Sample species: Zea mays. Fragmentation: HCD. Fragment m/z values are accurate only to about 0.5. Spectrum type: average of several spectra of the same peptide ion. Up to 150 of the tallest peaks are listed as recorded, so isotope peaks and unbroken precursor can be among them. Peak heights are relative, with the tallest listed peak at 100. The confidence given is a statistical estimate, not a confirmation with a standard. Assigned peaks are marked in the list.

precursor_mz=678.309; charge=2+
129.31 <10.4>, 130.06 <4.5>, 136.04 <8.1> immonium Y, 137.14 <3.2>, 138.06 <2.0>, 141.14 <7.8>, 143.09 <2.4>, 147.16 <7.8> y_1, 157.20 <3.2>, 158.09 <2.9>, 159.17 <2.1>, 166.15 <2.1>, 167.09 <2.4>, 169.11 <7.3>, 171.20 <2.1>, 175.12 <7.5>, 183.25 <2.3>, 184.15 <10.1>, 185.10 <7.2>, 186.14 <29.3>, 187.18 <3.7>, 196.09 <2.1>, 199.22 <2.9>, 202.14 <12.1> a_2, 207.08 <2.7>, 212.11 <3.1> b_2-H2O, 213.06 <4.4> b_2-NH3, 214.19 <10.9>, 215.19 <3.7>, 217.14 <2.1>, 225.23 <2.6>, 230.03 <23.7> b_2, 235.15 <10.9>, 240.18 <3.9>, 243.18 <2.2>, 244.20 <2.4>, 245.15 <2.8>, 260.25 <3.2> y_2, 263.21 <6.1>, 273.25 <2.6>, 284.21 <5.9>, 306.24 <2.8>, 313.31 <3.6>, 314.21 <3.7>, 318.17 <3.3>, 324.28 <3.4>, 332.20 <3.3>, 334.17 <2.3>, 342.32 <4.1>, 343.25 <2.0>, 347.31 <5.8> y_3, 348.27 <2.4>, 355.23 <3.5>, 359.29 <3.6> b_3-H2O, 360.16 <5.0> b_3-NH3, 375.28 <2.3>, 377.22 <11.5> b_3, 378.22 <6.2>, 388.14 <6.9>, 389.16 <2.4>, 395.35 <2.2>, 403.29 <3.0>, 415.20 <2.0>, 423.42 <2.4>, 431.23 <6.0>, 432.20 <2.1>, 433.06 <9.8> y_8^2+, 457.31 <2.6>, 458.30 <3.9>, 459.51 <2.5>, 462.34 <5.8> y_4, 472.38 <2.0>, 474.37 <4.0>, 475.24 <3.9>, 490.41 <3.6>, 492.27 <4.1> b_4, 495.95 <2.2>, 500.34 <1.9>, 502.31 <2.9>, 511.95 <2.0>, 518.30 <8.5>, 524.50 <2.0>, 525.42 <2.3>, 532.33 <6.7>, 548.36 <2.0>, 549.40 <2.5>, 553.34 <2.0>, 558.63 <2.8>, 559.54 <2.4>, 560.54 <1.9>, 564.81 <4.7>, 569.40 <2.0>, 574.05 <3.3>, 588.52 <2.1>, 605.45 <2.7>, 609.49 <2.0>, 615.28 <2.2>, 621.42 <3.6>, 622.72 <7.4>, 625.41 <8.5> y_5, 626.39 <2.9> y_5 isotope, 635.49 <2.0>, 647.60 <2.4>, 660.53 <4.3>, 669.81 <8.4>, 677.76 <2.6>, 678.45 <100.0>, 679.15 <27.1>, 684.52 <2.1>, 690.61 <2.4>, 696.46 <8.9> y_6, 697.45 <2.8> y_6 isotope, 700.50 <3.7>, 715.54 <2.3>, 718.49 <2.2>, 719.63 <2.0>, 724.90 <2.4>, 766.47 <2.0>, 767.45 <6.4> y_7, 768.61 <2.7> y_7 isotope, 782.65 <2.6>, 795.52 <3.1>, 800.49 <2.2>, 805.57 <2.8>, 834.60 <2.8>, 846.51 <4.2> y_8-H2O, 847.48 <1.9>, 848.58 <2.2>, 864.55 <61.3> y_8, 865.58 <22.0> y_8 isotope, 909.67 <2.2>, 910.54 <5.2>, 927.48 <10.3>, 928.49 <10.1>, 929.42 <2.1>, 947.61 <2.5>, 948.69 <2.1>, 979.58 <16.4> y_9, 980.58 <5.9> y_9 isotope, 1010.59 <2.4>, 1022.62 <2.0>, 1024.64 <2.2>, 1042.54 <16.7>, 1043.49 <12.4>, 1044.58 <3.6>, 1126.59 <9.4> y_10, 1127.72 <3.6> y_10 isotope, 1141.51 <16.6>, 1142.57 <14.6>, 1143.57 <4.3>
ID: NDFDPAAYDSLK [99%]
Molecular formula: C60H86N14O22; Theoretical neutral mass: 1354.6041 Da; Share of listed intensity explained: 29%; Bonds covered: 10 of 11; Order taken from the database: N1-D2